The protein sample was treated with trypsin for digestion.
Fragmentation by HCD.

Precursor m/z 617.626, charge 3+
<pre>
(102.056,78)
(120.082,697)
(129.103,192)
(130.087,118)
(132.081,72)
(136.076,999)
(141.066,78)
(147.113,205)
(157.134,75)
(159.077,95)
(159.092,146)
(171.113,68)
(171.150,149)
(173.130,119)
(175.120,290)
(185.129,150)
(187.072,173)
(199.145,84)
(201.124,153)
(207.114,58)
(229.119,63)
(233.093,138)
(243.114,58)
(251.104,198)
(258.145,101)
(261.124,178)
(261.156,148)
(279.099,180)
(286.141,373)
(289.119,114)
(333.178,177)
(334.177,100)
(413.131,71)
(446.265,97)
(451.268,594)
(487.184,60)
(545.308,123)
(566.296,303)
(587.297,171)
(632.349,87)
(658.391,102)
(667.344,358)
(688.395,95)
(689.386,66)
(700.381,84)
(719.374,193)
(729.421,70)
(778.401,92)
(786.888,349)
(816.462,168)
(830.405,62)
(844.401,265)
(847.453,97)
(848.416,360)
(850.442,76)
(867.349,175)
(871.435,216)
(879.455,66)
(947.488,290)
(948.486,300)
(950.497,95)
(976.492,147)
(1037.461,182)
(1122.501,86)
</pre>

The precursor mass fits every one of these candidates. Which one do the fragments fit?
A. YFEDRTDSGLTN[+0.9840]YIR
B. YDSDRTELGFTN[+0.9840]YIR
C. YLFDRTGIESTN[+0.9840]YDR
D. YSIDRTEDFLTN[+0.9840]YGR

B, peptide YDSDRTELGFTN[+0.9840]YIR. b and y ions matched to peaks: 6 for A, 11 for B, 2 for C and 4 for D.

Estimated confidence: 99%
What each peak is: E immonium 102.056; F immonium 120.082; Y immonium 136.076; int LG 171.113; y1 175.120; a2 251.104; b2 279.099; y5 2+ 334.177; y3 451.268; y4 566.296; y5 667.344; y13 2+ 786.888; y14 2+ 844.401; b7 867.349; y7 871.435; b9 1037.461